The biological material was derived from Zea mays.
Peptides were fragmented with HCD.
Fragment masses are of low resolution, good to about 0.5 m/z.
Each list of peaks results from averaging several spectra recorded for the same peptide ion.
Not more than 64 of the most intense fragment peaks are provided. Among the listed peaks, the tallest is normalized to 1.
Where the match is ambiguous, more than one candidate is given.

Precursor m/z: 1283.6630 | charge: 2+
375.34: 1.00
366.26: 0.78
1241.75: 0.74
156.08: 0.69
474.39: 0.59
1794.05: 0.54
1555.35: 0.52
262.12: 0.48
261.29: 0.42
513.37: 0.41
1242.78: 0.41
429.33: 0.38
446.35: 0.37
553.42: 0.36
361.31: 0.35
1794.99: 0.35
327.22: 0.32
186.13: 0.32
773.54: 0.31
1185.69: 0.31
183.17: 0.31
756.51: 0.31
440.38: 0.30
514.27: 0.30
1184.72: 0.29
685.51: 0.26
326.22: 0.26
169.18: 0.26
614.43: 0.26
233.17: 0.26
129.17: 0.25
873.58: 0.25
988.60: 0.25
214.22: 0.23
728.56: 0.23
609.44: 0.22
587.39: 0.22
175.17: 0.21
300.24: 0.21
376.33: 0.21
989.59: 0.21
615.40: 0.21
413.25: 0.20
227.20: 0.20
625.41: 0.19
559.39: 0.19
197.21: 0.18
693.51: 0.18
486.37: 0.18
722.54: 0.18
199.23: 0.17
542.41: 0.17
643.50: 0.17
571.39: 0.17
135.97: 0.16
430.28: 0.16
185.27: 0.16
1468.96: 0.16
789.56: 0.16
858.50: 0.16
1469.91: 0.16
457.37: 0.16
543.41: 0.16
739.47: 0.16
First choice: IFNVLGEPIDNLGPVDTSATFPIH (99%)
Modifications: none
Source protein: ATP synthase subunit beta, chloroplastic (atpB, P00827)
Location: 110-133
Protein's organism: Zea mays
Order not shown by the fragments: I1-F2, G6-E7, P8-D10, N11-L12, P14-V15, T17-S18, P22-I23
Peak labels:
ion	m/z
y1+ +H	156.08
y3+ +PI	366.26
y4+ +F	513.37
y5+ +T	614.43
y6+ +A	685.51
y8+ +TS	873.58
y9+ +D	988.60
y11+ +PV	1184.72
y12+ +G	1241.75
y14+ +NL	1468.96
y17+ +PID	1794.05
b2+ +IF	261.29
b3+ +N	375.34
b4+ +V	474.39
b5+ +L	587.39
b7+ +GE	773.54
b4-NH3+	457.37
b7-NH3+	756.51
a2+	233.17
a4+	446.35
a5+	559.39
b3+ iso1	376.33
y12+ iso1	1242.78
y14+ iso1	1469.91